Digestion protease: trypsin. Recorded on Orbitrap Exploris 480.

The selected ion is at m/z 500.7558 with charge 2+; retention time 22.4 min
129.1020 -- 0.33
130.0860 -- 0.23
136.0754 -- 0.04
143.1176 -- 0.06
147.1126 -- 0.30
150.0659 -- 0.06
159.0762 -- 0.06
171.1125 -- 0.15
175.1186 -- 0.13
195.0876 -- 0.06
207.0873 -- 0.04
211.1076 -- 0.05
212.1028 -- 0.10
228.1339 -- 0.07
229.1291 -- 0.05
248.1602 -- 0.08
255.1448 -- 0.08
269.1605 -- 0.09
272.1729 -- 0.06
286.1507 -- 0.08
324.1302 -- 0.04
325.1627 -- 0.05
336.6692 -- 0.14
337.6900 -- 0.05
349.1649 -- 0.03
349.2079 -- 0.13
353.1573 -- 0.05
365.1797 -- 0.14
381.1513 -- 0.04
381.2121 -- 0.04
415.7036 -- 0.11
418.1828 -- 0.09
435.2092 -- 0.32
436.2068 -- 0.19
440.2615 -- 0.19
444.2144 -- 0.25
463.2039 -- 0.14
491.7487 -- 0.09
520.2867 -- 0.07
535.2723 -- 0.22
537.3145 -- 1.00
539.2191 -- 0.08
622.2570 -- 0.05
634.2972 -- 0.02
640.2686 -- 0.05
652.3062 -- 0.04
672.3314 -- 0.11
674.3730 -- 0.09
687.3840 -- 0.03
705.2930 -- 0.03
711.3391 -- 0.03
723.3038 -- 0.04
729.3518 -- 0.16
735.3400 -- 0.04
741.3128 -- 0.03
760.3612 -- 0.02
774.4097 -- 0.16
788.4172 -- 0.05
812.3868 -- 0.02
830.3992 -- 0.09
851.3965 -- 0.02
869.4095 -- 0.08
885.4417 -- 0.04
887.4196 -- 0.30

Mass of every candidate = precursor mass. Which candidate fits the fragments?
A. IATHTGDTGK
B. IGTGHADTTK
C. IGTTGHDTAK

Option B, IGTGHADTTK. Tally of matched b and y ions: 3 for A, 14 for B and 9 for C.

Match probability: 99%
Fragment ions: 129.1020 -> y1-H2O; 435.2092 -> y9-H2O++; 147.1126 -> y1; 887.4196 -> y9; 444.2144 -> y9++; 130.0860 -> y1-NH3; 535.2723 -> y5; 729.3518 -> y7; 171.1125 -> b2; 336.6692 -> y6++; 365.1797 -> y7++; 349.2079 -> y3; 415.7036 -> y8++; 672.3314 -> y6; 491.7487 -> p-H2O++; 830.3992 -> y8; 869.4095 -> y9-H2O; 248.1602 -> y2; 143.1176 -> a2; 159.0762 -> internal-GT; 195.0876 -> internal-GH; 353.1573 -> internal-GTGH; 381.1513 -> internal-GHAD; 652.3062 -> b7; 735.3400 -> b8-H2O; 324.1302 -> internal-HAD; 711.3391 -> y7-H2O; 812.3868 -> y8-H2O; 634.2972 -> b7-H2O